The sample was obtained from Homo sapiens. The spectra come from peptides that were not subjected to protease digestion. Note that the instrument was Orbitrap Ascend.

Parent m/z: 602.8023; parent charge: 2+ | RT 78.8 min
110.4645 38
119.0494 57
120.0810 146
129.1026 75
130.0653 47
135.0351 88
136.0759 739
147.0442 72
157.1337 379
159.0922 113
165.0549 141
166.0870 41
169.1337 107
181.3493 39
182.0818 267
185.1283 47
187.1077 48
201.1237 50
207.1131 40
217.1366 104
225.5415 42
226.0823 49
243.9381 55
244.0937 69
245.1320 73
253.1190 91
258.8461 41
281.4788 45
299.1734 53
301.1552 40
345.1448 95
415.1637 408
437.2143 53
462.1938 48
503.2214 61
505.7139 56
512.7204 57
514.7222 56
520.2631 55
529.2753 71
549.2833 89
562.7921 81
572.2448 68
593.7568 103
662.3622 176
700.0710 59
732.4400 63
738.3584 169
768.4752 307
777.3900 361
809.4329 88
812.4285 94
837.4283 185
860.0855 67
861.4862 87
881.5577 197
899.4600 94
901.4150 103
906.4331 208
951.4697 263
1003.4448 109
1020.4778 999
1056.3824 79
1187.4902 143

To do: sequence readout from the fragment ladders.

With a charge of 2+, the precursor at m/z 602.8023 amounts to 1203.590 Da as a neutral molecule.

Here is the y series, read from the C-terminus and starting from water plus a proton (19.018):
y? 549.2833: +530.2655 = an open gap
y? 662.3622: +113.0789 = L/I
y? 777.3900: +115.0278 = D
y? 906.4331: +129.0431 = E
y? 1020.4778: +114.0447 = N
Taking the last y ion from MH+ leaves 184.12 = a gap, perhaps A + L/I

From a start of one proton (1.007), the b ions read from the N-terminal end:
b2 185.1283: +184.1210 = a gap, perhaps A + L/I
b3 299.1734: +114.0451 = N
b? 812.4285: +513.2551 = an open gap
b? 899.4600: +87.0315 = S
From: last b ion; to: whole peptide (MH+ - H2O); difference: 287.13 = a gap, perhaps M + R, or T + W

From b 812.4285, y 549.2833 and the neutral mass: 156.11 = R

Reading, N- to C-terminus: (184.1210 Da)NEDLRS(287.13 Da) (unresolved stretches are given as masses). Mass does not tell L from I, so L stands for either.

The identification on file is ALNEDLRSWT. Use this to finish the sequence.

- AL: calculated 184.121, observed 184.1210
- WT: calculated 287.127, observed 287.13
Total: 1203.588 Da calculated, 1203.590 Da from the precursor.

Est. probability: 0.99
Assigned peaks: a2 at 157.1337; immonium W at 159.0922; b2 at 185.1283; b3 at 299.1734; y4 at 549.2833; y5 at 662.3622; y6 at 777.3900; b7 at 812.4285; b8 at 899.4600; y7 at 906.4331; y8-NH3 at 1003.4448; y8 at 1020.4778